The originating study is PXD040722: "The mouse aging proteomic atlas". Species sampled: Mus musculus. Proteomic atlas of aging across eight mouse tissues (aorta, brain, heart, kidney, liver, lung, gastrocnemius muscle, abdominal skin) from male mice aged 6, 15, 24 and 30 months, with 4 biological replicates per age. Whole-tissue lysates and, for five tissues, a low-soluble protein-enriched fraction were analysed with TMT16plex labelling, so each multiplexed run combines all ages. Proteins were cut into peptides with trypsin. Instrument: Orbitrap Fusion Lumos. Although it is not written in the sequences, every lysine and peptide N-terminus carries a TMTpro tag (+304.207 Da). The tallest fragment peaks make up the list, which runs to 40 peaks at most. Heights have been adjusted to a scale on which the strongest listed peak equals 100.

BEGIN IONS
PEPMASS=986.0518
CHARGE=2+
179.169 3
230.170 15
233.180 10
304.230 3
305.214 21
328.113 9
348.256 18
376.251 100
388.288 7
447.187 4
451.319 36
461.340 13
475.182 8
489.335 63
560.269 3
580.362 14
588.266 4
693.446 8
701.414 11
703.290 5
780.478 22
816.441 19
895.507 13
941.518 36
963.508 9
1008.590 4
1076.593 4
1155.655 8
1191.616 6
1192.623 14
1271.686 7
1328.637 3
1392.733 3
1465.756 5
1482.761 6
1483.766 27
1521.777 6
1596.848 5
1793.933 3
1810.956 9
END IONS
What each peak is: 376.25 -> b1, 489.34 -> b2, 451.32 -> y1, 780.48 -> y4, 305.21 -> whole tag, 816.44 -> b5, 348.26 -> a1, 580.36 -> y2, 895.51 -> y5, 461.34 -> a2, 701.41 -> b4, 328.11 -> internal PDD, 963.51 -> b6, 1155.66 -> y7, 693.45 -> y3, 475.18 -> internal PDDF, 1191.62 -> b8, 1482.76 -> y10, 703.29 -> internal PDDFID, 1008.59 -> y6, 1076.59 -> b7, 588.27 -> internal PDDFI
Peptide candidates:
* ALPDDFIDSLEK 0.99
Mods: only the fixed ones; Formula: C77[13C]14H145N15[15N]4O28; Theoretical neutral mass: 1970.0858 Da; Explained intensity: 71%; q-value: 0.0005; Protein match: Neurolysin, mitochondrial (Nln, Q91YP2); Location: 222-233; Taxon: Mus musculus; Precursor neutral mass: 1970.089 Da; Residues whose order the peaks leave open: P3-D4